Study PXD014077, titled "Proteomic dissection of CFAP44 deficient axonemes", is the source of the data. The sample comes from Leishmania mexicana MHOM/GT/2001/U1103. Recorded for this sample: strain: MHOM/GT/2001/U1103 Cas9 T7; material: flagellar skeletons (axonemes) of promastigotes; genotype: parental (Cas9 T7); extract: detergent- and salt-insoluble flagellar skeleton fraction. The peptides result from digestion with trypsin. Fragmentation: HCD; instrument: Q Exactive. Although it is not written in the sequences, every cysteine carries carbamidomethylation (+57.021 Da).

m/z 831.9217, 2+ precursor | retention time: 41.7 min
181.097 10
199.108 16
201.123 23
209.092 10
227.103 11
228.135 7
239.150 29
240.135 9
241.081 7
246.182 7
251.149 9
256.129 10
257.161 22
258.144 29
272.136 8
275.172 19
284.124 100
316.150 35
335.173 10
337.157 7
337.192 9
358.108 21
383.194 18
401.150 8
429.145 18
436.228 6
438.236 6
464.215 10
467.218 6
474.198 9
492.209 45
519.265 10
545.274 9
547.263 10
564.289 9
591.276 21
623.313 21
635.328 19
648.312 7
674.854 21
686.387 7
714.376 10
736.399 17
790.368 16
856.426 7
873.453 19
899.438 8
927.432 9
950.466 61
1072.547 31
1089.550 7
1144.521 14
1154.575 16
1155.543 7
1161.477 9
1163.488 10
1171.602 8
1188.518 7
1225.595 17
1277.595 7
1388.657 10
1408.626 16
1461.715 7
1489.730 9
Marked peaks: y2 (275.172), y3 (438.236), y5 (623.313), y6 (736.399), y7 (873.453), y9 (1072.547), y10 (1171.602), b2 (209.092), b5 (492.209), b6 (591.276), b8 (790.368), b9 (927.432), b9(2+) (464.215), b11 (1154.575), b12 (1225.595), b13 (1388.657), y2-H2O (257.161), y2-NH3 (258.144), y7-NH3 (856.426), b5-H2O (474.198), a2 (181.097), a9 (899.438), internal GPE (284.124), internal GPEV (383.194), internal VAQH (436.228)
Suggested sequence: [Gln->pyro-Glu]-QPGPEVAQHLNAYQK, probability 0.90
Chemical formula: C74H111N21O23
Monoisotopic mass: 1661.8162 Da
Precursor mass error: +7.6 ppm
Intensity explained: 49%
Protein: Cilia- and flagella-associated protein 58 central coiled coil domain-containing protein (LMXM_36_5020, E9ATT6)
Neutral mass: 1661.829 Da
Order taken from the database: Q1-P2, G3-E5, A7-Q8, Q14-K15